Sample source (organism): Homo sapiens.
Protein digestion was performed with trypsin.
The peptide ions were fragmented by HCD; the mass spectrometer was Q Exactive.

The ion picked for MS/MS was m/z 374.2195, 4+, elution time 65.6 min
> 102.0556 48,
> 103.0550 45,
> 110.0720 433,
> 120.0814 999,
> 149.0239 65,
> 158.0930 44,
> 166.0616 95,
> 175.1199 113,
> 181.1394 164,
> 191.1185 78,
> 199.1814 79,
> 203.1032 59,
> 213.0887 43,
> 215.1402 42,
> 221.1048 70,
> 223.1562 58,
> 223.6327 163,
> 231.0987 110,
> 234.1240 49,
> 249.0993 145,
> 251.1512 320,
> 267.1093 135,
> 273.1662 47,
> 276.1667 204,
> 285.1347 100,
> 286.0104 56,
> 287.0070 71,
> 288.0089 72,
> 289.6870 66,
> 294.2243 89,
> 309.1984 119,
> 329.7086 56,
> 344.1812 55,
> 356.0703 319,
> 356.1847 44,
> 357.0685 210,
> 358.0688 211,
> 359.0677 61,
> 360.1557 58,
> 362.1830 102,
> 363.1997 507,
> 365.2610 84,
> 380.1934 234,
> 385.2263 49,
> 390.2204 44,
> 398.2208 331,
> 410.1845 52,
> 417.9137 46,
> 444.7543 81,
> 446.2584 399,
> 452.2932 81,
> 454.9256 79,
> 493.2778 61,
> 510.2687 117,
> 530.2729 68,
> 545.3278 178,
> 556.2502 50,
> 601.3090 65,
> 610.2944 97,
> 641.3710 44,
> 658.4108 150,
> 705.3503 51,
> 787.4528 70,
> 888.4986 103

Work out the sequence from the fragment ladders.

Precursor record: m/z 374.2195 | charge 4+ | neutral mass 1492.849 Da.

The y ladder begins at 19.018 (water plus a proton) and is read from the C-terminus:
y1 181.1394: +162.1216 = R(+6.02)
y2 309.1984: +128.0590 = Q
y3 446.2584: +137.0600 = H
y4 545.3278: +99.0694 = V
y5 658.4108: +113.0830 = L/I
y6 787.4528: +129.0420 = E
y7 888.4986: +101.0458 = T
From the last y ion to the whole peptide (MH+): 605.36 = a stretch that the mass alone does not identify

Stepping through the b ions from the N-terminus, beginning from a proton (1.007):
b? 380.1934: +379.1861 = a stretch that the mass alone does not identify
b? 493.2778: +113.0844 = L/I

Given the precursor mass, the b ion at 493.2778 and the y ion at 888.4986 break bonds that are 113.09 apart: L/I

What the steps support is (379.1861 Da)LLTELVHQR[Label:13C(6)]; they leave the rest open. L = Leu or Ile.

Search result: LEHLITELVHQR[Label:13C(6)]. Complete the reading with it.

Gap 379.1861 -> LEH (379.186)
Calculated mass 1492.846 Da; observed 1492.849 Da.

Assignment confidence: 99%
Assignments: 181.1394 is y1; 309.1984 is y2; 446.2584 is y3; 223.6327 is y3^2+; 545.3278 is y4; 273.1662 is y4^2+; 658.4108 is y5; 329.7086 is y5^2+; 787.4528 is y6; 888.4986 is y7; 444.7543 is y7^2+; 417.9137 is y10^3+; 380.1934 is b3; 493.2778 is b4; 385.2263 is y6-H2O^2+; 362.1830 is b3-H2O; 215.1402 is a2; 344.1812 is int. ITE; 102.0556 is immonium E; 110.0720 is immonium H